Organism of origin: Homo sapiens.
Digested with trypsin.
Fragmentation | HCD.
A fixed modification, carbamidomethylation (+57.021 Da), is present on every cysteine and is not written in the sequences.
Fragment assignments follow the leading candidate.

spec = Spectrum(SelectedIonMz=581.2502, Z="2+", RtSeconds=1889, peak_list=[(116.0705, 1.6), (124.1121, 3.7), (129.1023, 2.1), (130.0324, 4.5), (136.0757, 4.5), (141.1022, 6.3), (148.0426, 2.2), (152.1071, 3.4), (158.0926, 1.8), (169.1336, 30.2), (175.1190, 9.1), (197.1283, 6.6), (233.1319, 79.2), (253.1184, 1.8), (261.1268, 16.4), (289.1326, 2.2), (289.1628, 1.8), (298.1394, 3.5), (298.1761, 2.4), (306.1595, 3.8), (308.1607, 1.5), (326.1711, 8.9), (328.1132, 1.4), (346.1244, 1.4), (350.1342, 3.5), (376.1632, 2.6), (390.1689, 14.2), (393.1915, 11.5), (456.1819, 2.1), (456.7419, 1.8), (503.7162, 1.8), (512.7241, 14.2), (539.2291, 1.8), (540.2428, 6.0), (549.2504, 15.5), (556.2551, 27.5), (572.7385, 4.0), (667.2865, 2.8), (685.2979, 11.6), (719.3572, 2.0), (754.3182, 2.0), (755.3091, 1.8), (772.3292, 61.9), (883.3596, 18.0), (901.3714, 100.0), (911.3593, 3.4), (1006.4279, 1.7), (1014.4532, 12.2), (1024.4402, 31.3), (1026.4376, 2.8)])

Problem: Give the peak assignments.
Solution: y(7) (901.3714) | a(2) (233.1319) | y(6) (772.3292) | y(4) (556.2551) | y(7)-H2O (883.3596) | b(2) (261.1268) | prec-CH4SO 2+ (549.2504) | b(3) (390.1689) | y(8) (1014.4532) | y(5) (685.2979) | y(3) (393.1915) | y(1) (175.1190) | b(3)-CH4SO (326.1711) | b(2)-CH4SO (197.1283) | imm Y (136.0757) | prec-NH3 2+ (572.7385) | y(2) (306.1595) | y(5)-H2O (667.2865) | y(3)-NH3 (376.1632) | y(2)-NH3 (289.1326) | y(6)-H2O (754.3182) | y(6)-NH3 (755.3091) | y(4)-NH3 (539.2291) | y(1)-NH3 (158.0926) | ESE-H2O internal (328.1132) | ESE internal (346.1244)

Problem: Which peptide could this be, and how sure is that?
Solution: M(+15.99)IESEYSMR, probability 99%

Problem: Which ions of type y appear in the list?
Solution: y1, y2, y3, y4, y5, y6, y7 and y8.

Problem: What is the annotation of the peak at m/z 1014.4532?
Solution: m/z: 1014.4532 | Ion: y(8) | Description: the last 8 residues (IESEYSMR), charge 1+

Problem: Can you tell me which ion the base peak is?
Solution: The ion y(7) gives the peak at m/z 901.3714; it corresponds to the last 7 residues (ESEYSMR), charge 1+.